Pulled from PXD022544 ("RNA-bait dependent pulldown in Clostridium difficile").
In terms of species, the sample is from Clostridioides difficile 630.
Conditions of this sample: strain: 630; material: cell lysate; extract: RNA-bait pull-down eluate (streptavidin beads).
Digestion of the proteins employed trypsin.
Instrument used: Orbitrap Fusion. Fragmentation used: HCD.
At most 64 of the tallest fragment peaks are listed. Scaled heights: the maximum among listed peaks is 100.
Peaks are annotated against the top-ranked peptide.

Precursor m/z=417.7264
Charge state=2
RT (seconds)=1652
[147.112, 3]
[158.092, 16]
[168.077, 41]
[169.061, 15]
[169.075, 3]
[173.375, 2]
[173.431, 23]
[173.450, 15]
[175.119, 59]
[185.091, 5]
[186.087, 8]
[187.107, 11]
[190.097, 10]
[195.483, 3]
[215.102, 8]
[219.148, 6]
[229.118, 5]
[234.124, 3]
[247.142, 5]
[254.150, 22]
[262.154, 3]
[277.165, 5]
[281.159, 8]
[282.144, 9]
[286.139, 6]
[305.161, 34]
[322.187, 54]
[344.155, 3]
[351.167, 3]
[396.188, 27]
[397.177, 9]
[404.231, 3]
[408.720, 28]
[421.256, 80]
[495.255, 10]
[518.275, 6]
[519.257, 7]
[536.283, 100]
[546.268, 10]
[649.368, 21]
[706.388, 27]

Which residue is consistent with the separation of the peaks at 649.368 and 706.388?
Spacing 57.020 -> glycine (G), residue mass 57.021.

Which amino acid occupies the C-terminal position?
That is arginine (R).

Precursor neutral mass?
In daltons, 833.438, from (m/z − 1.00728) × 2.

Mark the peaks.
175.119	y1 +R
322.187	y2 +F
421.256	y3 +V
536.283	y4 +D
649.368	y5 +I
706.388	y6 +G
186.087	b2 +QG
305.161	y2-NH3
404.231	y3-NH3
518.275	y4-H2O
519.257	y4-NH3
168.077	b2-H2O
169.061	b2-NH3
281.159	b3-H2O
282.144	b3-NH3
396.188	b4-H2O
495.255	b5-H2O
158.092	a2
408.720	precursor-H2O++
187.107	int DV-CO
215.102	int DV
219.148	int VF-CO
229.118	int ID
247.142	int VF
286.139	int GID

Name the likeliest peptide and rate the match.
1. QGIDVFR [99%]

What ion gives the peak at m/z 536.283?
m/z 536.283 represents y4, namely the last 4 residues (DVFR), charge 1+.

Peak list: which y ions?
y1, y2, y3, y4, y5 and y6.